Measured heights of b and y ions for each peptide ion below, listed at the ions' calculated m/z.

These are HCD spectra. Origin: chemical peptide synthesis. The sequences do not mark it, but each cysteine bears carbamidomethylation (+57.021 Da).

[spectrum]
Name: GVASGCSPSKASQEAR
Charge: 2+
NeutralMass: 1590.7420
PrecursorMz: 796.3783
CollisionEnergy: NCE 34
157.097	0.271 (b(2))
175.119	0.122 (y(1))
228.134	0.161 (b(3))
246.156	0.301 (y(2))
315.166	0.071 (b(4))
372.188	0.031 (b(5))
375.199	0.041 (y(3))
438.730	0.019 (y(8)(2+))
487.257	0.114 (y(9)(2+))
503.257	0.061 (y(4))
530.773	0.088 (y(10)(2+))
590.289	0.250 (y(5))
610.788	0.092 (y(11)(2+))
619.250	0.020 (b(7))
639.299	0.227 (y(12)(2+))
661.326	0.344 (y(6))
673.804	0.037 (b(14)(2+))
682.815	0.394 (y(13)(2+))
709.322	0.057 (b(15)(2+))
718.333	0.424 (y(14)(2+))
767.868	0.031 (y(15)(2+))
789.421	0.116 (y(7))
876.453	0.130 (y(8))
973.506	1.000 (y(9))
1002.467	0.037 (b(11))
1060.538	0.448 (y(10))
1089.499	0.021 (b(12))
1220.569	0.169 (y(11))
1277.590	0.302 (y(12))
1346.600	0.048 (b(14))
1364.622	0.237 (y(13))
1417.638	0.027 (b(15))
1435.659	0.128 (y(14))

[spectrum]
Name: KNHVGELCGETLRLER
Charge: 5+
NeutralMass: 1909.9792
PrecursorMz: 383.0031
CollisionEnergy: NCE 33
175.119	0.897 (y(1))
190.606	0.007 (b(3)(2+))
240.140	0.067 (b(4)(2+))
263.164	0.013 (y(6)(3+))
268.651	0.083 (b(5)(2+))
287.177	0.077 (y(4)(2+))
304.162	0.079 (y(2))
333.172	0.614 (b(6)(2+))
343.719	0.229 (y(5)(2+))
380.204	0.179 (b(3))
389.714	0.303 (b(7)(2+))
394.243	0.954 (y(6)(2+))
417.246	0.212 (y(3))
458.764	0.228 (y(7)(2+))
479.272	0.138 (b(4))
487.275	1.000 (y(8)(2+))
511.268	0.012 (y(13)(3+))
536.294	0.066 (b(5))
567.290	0.074 (y(9)(2+))
573.347	0.014 (y(4))
665.337	0.196 (b(6))
778.421	0.018 (b(7))

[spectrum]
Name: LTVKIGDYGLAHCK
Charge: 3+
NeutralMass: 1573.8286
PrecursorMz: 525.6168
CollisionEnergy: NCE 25
147.113	0.197 (y(1))
215.139	0.620 (b(2))
258.123	0.144 (y(4)(2+))
307.143	0.249 (y(2))
314.665	0.133 (y(5)(2+))
343.176	0.163 (y(6)(2+))
424.708	0.808 (y(7)(2+))
444.202	0.383 (y(3))
445.753	0.094 (b(8)(2+))
474.263	0.140 (b(9)(2+))
510.732	0.151 (y(9)(2+))
515.240	0.686 (y(4))
555.386	0.070 (b(5))
566.324	0.072 (b(11)(2+))
567.274	0.313 (y(10)(2+))
628.324	0.250 (y(5))
631.322	0.417 (y(11)(2+))
634.854	0.138 (b(12)(2+))
680.856	1.000 (y(12)(2+))
685.345	0.230 (y(6))
727.435	0.369 (b(7))
731.380	0.828 (y(13)(2+))
848.408	0.074 (y(7))
947.520	0.233 (b(9))

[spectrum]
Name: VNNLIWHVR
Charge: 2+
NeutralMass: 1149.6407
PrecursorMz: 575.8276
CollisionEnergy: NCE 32
175.119	0.190 (y(1))
214.119	0.356 (b(2))
274.187	0.115 (y(2))
299.166	0.028 (y(4)(2+))
328.162	0.375 (b(3))
355.708	0.019 (y(5)(2+))
411.246	0.295 (y(3))
412.250	0.053 (y(6)(2+))
441.246	0.141 (b(4))
469.272	0.063 (y(7)(2+))
526.293	0.139 (y(8)(2+))
554.330	0.017 (b(5))
597.326	1.000 (y(4))
710.410	0.891 (y(5))
740.409	0.007 (b(6))
823.494	0.296 (y(6))
877.468	0.022 (b(7))
937.537	0.467 (y(7))
976.536	0.008 (b(8))
1051.580	0.141 (y(8))